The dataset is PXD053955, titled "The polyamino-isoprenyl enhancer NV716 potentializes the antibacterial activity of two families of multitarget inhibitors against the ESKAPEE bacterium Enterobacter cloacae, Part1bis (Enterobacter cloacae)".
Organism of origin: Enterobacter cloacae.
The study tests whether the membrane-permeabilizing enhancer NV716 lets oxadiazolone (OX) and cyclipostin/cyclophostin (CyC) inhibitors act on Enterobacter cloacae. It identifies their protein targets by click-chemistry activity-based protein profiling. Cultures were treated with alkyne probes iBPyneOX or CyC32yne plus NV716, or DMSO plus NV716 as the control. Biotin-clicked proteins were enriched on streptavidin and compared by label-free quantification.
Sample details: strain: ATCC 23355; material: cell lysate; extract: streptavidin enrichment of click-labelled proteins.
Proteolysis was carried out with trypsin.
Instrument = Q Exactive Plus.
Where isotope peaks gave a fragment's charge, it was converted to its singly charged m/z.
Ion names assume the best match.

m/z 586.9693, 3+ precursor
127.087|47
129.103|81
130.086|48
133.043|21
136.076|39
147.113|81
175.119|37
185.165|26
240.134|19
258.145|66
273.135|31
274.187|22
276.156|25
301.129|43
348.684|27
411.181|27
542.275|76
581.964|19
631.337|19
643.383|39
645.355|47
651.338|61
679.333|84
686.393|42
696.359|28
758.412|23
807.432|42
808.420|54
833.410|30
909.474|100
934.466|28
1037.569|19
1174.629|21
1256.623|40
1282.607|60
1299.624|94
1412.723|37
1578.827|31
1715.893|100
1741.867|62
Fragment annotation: 147.113: y1 +K, 276.156: y2 +E, 645.355: y6, 808.420: y7 +Y, 909.474: y8 +T, 301.129: b2 +HY, 542.275: b4 +QL, 679.333: b5 +H, 1299.624: b10, 1412.723: b11 +L, 129.103: y1-H2O, 130.086: y1-NH3, 258.145: y2-H2O, 411.181: b3-H2O, 833.410: b6-NH3, 934.466: b7-NH3, 1282.607: b10-NH3, 273.135: a2, 651.338: a5, 136.076: Y immonium
Proposed sequence: HYQLHK[Carbamyl]TYANLAEK (prob. 85%)
Modified residues: carbamylation on K6; Theoretical neutral mass: 1757.8849 Da; Mass error: +0.7 ppm; Intensity explained: 62%